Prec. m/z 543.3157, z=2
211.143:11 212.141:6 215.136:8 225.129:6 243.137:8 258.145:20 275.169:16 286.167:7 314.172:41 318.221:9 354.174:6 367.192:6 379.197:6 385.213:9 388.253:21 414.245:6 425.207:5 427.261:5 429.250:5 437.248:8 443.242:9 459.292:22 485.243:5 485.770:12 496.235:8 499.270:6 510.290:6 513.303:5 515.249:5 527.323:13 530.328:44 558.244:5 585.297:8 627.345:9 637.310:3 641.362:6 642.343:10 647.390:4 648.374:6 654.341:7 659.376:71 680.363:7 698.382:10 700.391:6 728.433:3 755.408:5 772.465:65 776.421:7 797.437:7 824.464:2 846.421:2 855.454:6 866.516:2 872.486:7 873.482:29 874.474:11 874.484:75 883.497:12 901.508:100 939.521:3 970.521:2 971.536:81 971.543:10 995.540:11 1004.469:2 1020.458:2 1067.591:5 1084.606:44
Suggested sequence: LAELEAALQK
Probability: 99%
Next best: nothing close
Modifications: none; Order taken from the database: L1-A2
Identified fragments: 901.508 = y8; 659.376 = y6; 772.465 = y7; 530.328 = y5; 314.172 = b3; 459.292 = y4; 388.253 = y3; 258.145 = y2-17; 275.169 = y2; 883.497 = y8-18; 698.382 = b7; 642.343 = y6-17; 627.345 = b6; 385.213 = int(LEAA); 243.137 = int(EL); 680.363 = b7-18; 641.362 = y6-18; 427.261 = b4; 513.303 = y5-17; 939.521 = b9

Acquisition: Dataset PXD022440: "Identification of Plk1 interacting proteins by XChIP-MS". The sample was taken from Xenopus laevis. Formaldehyde cross-linked nuclei, sonication, immunoprecipitation with anti-Plk1 or pre-immune serum on protein A Sepharose, short SDS-PAGE, in-gel trypsin digestion; nanoRSLC C18 75 cm, 180 min gradient, TripleTOF 4600, DDA top 20 CID. Conditions of this sample: material: chromatin immunoprecipitate from sperm nuclei replicated in egg extract; extract: formaldehyde cross-linked chromatin immunoprecipitation, in-gel tryptic digest. Digestion protease: trypsin. The spectra were recorded on TripleTOF 4600.